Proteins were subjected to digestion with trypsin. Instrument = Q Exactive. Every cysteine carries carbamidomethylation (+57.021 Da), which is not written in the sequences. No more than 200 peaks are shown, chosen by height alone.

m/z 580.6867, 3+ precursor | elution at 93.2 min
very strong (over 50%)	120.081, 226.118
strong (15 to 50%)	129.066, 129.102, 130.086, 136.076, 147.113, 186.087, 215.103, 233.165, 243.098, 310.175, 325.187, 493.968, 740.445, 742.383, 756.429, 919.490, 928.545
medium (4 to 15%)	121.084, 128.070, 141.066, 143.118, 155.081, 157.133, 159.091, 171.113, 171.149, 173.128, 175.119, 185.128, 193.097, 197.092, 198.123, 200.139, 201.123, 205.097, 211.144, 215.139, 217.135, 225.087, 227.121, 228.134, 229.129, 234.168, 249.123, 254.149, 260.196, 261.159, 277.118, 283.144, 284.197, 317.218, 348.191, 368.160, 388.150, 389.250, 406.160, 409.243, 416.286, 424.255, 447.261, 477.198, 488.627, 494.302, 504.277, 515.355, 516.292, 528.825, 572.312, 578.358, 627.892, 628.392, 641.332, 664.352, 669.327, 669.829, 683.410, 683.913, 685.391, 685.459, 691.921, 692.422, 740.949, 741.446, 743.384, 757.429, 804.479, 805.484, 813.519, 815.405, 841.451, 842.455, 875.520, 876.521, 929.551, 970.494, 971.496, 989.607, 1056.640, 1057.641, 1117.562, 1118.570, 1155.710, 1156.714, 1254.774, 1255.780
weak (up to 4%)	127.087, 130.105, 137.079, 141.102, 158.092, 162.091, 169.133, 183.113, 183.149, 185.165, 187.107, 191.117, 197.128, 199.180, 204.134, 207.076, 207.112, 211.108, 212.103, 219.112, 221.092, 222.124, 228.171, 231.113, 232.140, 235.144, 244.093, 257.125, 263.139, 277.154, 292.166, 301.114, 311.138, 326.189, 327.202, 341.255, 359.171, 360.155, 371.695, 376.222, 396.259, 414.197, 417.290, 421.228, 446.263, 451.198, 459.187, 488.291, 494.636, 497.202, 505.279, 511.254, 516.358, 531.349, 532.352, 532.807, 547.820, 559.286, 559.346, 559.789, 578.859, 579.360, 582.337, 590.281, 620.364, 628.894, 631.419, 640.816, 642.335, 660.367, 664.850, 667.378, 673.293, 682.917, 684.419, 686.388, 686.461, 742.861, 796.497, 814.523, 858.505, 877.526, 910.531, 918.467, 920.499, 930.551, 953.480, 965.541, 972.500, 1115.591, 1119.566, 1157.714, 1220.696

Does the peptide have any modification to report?
No, none to report.

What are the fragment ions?
120.08	F immonium
121.08	F immonium M+1
129.10	y1-H2O
130.09	y1-NH3
130.11	y1-H2O M+1
147.11	y1
233.17	a2
234.17	a2 M+1
260.20	y2
261.16	b2
301.11	int(DQG)
317.22	y3
325.19	int(PQV)
326.19	int(PQV) M+1
327.20	int(QVV)
414.20	int(DQGI)
416.29	y4
417.29	y4 M+1
424.26	int(PQVV)
493.97	y14^3+
494.30	y14^3+ M+1
494.64	y14^3+ M+2
515.36	y5
516.36	y5 M+1
528.83	y10^2+
578.36	y11^2+
578.86	y11^2+ M+1
579.36	y11^2+ M+2
627.89	y12^2+
628.39	y12^2+ M+1
628.89	y12^2+ M+2
667.38	b6-NH3
682.92	y13-H2O^2+
683.41	y13-NH3^2+
683.91	y13-NH3^2+ M+1
684.42	y13-NH3^2+ M+2
685.46	y7
686.46	y7 M+1
691.92	y13^2+
692.42	y13^2+ M+1
740.45	y14^2+
740.95	y14^2+ M+1
741.45	y14^2+ M+2
796.50	y8-NH3
813.52	y8
814.52	y8 M+1
910.53	y9-H2O
928.55	y9
929.55	y9 M+1
930.55	y9 M+2
1056.64	y10
1057.64	y10 M+1
1155.71	y11
1156.71	y11 M+1
1157.71	y11 M+2
1254.77	y12
1255.78	y12 M+1

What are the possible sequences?
LFPQVVKDQGIVVGIK (prob. 0.99)
Probable second peptide in the scan: GAGAFGYFEVTHDITR (3+, m/z 580.95): b2 129.07, y1 175.12, b3 186.09, b4 257.13, y3 389.25, y4 504.28, y5 641.33, y6 742.38, y7 841.45, y8 970.49, y9 1117.56